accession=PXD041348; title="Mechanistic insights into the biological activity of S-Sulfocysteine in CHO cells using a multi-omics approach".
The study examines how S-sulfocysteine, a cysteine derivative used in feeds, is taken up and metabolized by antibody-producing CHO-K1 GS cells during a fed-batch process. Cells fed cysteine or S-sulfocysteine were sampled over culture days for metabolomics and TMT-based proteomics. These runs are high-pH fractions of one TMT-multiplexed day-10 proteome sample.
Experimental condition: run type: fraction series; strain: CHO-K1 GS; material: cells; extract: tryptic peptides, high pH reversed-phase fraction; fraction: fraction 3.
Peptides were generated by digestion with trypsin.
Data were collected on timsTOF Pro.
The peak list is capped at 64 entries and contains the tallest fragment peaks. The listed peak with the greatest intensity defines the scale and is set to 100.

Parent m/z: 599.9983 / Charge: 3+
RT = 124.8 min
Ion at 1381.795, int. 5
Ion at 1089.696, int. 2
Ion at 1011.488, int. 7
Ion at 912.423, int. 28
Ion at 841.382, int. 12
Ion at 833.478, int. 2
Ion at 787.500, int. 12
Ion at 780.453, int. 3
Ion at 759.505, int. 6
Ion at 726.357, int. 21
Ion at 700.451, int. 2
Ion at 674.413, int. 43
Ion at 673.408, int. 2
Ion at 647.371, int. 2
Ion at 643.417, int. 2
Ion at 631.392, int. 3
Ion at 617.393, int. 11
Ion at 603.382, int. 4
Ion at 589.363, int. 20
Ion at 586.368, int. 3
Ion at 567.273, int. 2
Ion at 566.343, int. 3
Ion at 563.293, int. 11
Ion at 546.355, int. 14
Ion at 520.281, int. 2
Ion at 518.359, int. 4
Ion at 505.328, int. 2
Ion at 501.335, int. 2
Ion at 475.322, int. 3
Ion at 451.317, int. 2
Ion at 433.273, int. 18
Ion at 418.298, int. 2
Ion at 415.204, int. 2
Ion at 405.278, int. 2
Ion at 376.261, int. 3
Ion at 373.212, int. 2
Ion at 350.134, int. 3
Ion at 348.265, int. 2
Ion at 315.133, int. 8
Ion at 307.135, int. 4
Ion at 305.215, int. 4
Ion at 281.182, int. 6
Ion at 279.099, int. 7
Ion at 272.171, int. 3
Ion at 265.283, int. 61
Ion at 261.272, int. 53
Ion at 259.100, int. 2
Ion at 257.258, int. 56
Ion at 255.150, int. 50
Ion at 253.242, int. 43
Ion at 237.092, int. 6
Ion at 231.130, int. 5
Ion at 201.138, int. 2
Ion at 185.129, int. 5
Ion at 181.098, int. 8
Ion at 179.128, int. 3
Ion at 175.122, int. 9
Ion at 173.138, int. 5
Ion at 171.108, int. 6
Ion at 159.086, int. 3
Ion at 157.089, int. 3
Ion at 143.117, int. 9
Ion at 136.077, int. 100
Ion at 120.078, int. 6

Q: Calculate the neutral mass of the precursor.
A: Neutral mass = 3 × (m/z − 1.00728) = 1796.973 Da.

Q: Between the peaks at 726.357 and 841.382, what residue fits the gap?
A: The gap amounts to 115.025; the matching residue is aspartate (D) at residue mass 115.027.

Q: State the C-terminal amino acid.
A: Arginine (R).

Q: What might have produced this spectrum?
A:
- [TMTpro]-QLAGLVADYYQPR	0.99

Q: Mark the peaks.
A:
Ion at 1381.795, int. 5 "n/a"
Ion at 1089.696, int. 2 "n/a"
Ion at 1011.488, int. 7 "y8"
Ion at 912.423, int. 28 "y7"
Ion at 841.382, int. 12 "y6"
Ion at 833.478, int. 2 "n/a"
Ion at 787.500, int. 12 "b5"
Ion at 780.453, int. 3 "n/a"
Ion at 759.505, int. 6 "a5"
Ion at 726.357, int. 21 "y5"
Ion at 700.451, int. 2 "n/a"
Ion at 674.413, int. 43 "b4"
Ion at 673.408, int. 2 "n/a"
Ion at 647.371, int. 2 "n/a"
Ion at 643.417, int. 2 "n/a"
Ion at 631.392, int. 3 "n/a"
Ion at 617.393, int. 11 "b3"
Ion at 603.382, int. 4 "n/a"
Ion at 589.363, int. 20 "n/a"
Ion at 586.368, int. 3 "n/a"
Ion at 567.273, int. 2 "n/a"
Ion at 566.343, int. 3 "n/a"
Ion at 563.293, int. 11 "y4"
Ion at 546.355, int. 14 "b2"
Ion at 520.281, int. 2 "n/a"
Ion at 518.359, int. 4 "a2"
Ion at 505.328, int. 2 "n/a"
Ion at 501.335, int. 2 "n/a"
Ion at 475.322, int. 3 "n/a"
Ion at 451.317, int. 2 "n/a"
Ion at 433.273, int. 18 "b1"
Ion at 418.298, int. 2 "n/a"
Ion at 415.204, int. 2 "n/a"
Ion at 405.278, int. 2 "a1"
Ion at 376.261, int. 3 "n/a"
Ion at 373.212, int. 2 "n/a"
Ion at 350.134, int. 3 "internal-ADY"
Ion at 348.265, int. 2 "n/a"
Ion at 315.133, int. 8 "n/a"
Ion at 307.135, int. 4 "n/a"
Ion at 305.215, int. 4 "intact tag"
Ion at 281.182, int. 6 "n/a"
Ion at 279.099, int. 7 "internal-DY"
Ion at 272.171, int. 3 "y2"
Ion at 265.283, int. 61 "n/a"
Ion at 261.272, int. 53 "n/a"
Ion at 259.100, int. 2 "n/a"
Ion at 257.258, int. 56 "n/a"
Ion at 255.150, int. 50 "n/a"
Ion at 253.242, int. 43 "n/a"
Ion at 237.092, int. 6 "n/a"
Ion at 231.130, int. 5 "n/a"
Ion at 201.138, int. 2 "n/a"
Ion at 185.129, int. 5 "internal-LA"
Ion at 181.098, int. 8 "n/a"
Ion at 179.128, int. 3 "n/a"
Ion at 175.122, int. 9 "n/a"
Ion at 173.138, int. 5 "n/a"
Ion at 171.108, int. 6 "n/a"
Ion at 159.086, int. 3 "n/a"
Ion at 157.089, int. 3 "n/a"
Ion at 143.117, int. 9 "n/a"
Ion at 136.077, int. 100 "imm. Y"
Ion at 120.078, int. 6 "n/a"

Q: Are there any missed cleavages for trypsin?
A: None present.